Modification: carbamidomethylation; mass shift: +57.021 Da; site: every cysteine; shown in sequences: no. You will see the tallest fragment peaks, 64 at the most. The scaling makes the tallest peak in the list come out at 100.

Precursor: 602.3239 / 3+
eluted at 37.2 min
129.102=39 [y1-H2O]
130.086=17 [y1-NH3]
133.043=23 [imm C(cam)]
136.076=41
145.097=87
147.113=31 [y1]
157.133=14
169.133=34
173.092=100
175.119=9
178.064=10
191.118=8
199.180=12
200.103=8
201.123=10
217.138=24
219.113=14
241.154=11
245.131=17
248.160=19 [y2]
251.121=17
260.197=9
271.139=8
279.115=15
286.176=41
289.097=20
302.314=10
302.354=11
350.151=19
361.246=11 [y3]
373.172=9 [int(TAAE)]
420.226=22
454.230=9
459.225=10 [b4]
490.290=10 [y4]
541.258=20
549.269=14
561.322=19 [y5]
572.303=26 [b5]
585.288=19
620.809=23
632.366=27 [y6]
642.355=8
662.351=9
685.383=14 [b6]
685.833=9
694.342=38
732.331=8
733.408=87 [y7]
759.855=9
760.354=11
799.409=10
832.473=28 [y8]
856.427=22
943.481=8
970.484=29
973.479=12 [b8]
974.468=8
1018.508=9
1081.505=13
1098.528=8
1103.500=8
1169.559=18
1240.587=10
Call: TNKDIICQVTAAELTK - very likely, 90%
Molecular formula: C76H133N21O27S; Bond coverage: 11 of 15; Taxon: Giardia duodenalis; Stretches of unproven order: T1-D4, C7-Q8
Another precursor seems to contribute: TALMFAAQNGHLECIK, charge 3, m/z 601.97; its peaks: 173.092 (b2), 260.197 (y2), 286.176 (b3), 420.226 (y3), 549.269 (y4), 662.351 (y5), 799.409 (y6), 856.427 (y7), 1098.528 (y9)

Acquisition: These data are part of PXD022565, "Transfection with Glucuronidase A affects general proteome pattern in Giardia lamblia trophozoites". This one is from Giardia duodenalis assemblage B. Experimental condition: strain: WBC6; material: trophozoites; genotype: wild type (untransfected); medium: modified TYI-S-33. Peptides were generated by digestion with trypsin. The fragmentation method was HCD, and the measurements were made on Q Exactive HF.